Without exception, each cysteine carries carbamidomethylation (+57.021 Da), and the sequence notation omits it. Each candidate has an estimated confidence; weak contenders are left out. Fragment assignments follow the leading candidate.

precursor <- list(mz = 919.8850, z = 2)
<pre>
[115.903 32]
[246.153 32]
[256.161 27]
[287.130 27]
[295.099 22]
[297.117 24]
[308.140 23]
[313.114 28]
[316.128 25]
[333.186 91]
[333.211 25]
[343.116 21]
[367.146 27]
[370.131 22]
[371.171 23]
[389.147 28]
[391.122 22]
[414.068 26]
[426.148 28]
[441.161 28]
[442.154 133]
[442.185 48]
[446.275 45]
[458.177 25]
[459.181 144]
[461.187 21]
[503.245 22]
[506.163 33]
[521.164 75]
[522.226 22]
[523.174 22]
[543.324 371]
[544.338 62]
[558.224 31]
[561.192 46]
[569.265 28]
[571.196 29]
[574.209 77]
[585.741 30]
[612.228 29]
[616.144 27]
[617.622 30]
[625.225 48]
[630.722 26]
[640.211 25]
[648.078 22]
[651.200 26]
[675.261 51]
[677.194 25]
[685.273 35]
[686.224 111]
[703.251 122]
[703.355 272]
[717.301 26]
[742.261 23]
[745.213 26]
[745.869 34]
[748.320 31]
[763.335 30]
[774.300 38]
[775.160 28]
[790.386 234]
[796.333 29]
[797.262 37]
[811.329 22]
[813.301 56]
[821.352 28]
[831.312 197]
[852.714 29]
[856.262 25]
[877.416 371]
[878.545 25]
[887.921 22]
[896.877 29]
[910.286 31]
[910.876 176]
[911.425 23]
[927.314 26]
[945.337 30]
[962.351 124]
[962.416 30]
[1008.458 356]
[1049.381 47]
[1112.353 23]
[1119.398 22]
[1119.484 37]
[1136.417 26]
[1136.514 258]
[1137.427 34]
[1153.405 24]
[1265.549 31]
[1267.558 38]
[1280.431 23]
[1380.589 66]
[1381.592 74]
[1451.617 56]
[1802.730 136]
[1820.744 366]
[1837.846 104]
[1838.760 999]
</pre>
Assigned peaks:
y2	246.15
y3	333.19
y4	446.28
y5	543.32
y6	703.36
y7	790.39
y8	877.42
y9	1008.46
y10	1136.51
y11	1265.55
y12	1380.59
y13	1451.62
b5	459.18
b6	574.21
b7	703.25
b8	831.31
b9	962.35
b10	1049.38
b11	1136.42
y10-NH3	1119.48
y13-H2O 2+	717.30
b4-H2O	370.13
b5-NH3	442.15
b7-NH3	686.22
b8-H2O	813.30
b11-NH3	1119.40
a7	675.26
precursor-H2O 2+	910.88
precursor	1838.76
int. CPL	371.17
int. EQM	389.15
b11 isotope	1137.43
y12 isotope	1381.59
Suggested sequence: GSENADEQMSSCPLSAR (high, 99%)
Modifications: only the fixed ones
Calculated monoisotopic mass: 1837.7571 Da
Explained intensity: 66%
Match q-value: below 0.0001
Neutral mass: 1837.755 Da

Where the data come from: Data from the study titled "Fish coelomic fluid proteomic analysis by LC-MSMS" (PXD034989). The digest was prepared with trypsin. The measurements were made on timsTOF Pro.